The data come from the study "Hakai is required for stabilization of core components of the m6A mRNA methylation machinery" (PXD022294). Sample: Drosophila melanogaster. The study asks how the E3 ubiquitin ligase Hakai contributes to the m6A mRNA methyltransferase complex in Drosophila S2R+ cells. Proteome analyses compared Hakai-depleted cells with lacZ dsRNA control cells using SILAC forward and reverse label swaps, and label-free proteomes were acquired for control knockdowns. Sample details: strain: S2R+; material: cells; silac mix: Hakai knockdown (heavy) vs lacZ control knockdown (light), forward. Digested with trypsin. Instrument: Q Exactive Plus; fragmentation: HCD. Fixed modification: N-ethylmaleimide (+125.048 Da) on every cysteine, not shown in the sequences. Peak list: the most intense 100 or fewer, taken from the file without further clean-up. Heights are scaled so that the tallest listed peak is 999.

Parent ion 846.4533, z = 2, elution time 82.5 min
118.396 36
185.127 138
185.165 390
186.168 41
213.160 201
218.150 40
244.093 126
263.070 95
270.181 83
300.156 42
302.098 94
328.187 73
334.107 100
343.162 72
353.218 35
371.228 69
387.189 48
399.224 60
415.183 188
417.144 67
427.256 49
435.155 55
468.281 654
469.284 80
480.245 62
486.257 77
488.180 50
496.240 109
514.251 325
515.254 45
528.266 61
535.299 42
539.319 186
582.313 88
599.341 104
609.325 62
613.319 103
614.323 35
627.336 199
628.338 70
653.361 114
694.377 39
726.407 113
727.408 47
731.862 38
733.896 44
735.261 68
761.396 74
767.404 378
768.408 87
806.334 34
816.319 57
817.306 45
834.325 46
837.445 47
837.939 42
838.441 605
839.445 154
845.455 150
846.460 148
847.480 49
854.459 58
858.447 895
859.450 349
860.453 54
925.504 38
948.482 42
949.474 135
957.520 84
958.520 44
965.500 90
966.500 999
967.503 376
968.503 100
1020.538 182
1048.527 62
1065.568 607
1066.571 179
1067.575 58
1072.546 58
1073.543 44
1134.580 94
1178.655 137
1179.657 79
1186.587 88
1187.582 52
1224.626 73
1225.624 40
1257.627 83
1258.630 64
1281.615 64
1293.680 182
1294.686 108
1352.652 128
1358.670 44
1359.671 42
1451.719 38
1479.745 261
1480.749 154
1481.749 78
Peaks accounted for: y1 185.127; y3 371.228; y4 468.281; y5 539.319; y6 653.361; y7 767.404; y8 838.441; y9 966.500; y10 1065.568; y11 1178.655; y12 1293.680; y14 1479.745; b2 213.160; b3 270.181; b4 399.224; b5 514.251; b6 627.336; b7 726.407; b8 854.459; b9 925.504; b12 1224.626; y3-H2O 353.218; y9-H2O 948.482; y9-NH3 949.474; y14-NH3++ 731.862; b5-H2O 496.240; b6-H2O 609.325; a2 185.165; a5 486.257; a6 599.341; parent-H2O++ 837.445; internal-IGE 300.156; internal-GED 302.098; internal-DLV 328.187; internal-IGED 415.183; a2 13C 186.168; y4 13C 469.284; b5 13C 515.254; b6 13C 628.338; b7 13C 727.408; y7 13C 768.408; parent-H2O++ 13C 837.939; y8 13C 839.445; y9 13C 967.503; y9 13C2 968.503; y10 13C 1066.571; y10 13C2 1067.575; y11 13C 1179.657; b12 13C 1225.624; y12 13C 1294.686; y14 13C 1480.749; y14 13C2 1481.749
Ranking:
- VIGEDLVQANNAPSVR(+10): high
Calculated monoisotopic mass: 1690.8878 Da; Share of listed intensity explained: 66%; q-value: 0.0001; Organism: Drosophila melanogaster; Observed mass: 1690.892 Da